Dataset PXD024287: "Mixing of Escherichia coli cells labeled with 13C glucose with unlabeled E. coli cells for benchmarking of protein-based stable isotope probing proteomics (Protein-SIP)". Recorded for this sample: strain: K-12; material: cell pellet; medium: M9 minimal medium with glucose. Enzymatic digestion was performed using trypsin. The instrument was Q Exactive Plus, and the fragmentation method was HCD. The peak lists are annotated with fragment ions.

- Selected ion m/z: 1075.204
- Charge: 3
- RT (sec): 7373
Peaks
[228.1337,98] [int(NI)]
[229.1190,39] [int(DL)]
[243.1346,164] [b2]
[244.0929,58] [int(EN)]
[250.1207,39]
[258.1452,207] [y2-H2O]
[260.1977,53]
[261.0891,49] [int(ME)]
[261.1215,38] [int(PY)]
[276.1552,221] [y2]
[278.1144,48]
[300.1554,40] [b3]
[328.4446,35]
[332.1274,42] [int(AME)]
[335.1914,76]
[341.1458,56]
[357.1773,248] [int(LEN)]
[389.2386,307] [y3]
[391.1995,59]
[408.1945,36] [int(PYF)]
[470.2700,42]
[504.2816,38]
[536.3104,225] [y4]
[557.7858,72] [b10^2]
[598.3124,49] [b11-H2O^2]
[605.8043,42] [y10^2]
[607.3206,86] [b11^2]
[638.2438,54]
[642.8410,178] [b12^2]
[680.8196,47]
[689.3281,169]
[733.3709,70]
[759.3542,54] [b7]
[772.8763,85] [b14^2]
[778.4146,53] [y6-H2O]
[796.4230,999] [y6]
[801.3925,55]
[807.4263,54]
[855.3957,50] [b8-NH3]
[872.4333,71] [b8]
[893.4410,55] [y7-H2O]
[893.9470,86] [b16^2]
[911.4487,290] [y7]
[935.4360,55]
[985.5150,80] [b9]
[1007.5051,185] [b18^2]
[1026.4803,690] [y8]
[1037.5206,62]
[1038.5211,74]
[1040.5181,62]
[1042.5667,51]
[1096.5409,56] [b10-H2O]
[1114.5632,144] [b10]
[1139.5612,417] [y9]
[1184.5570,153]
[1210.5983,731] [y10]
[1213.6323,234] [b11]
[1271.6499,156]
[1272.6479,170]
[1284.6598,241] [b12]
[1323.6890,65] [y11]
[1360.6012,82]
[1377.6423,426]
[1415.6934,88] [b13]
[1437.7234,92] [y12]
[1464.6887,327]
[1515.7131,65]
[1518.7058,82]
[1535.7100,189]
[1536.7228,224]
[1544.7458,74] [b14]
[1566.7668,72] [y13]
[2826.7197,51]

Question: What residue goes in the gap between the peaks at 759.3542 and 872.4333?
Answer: The two peaks differ by 113.0791; this matches leucine or isoleucine (L/I), residue mass 113.0841.

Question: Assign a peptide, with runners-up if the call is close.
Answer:
* ELGTKDDLLEVAMELENIALN[+0.9840]DPYFIEK [firm]

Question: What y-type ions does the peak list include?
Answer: y2, y3, y4, y6, y7, y8, y9, y10, y11, y12 and y13.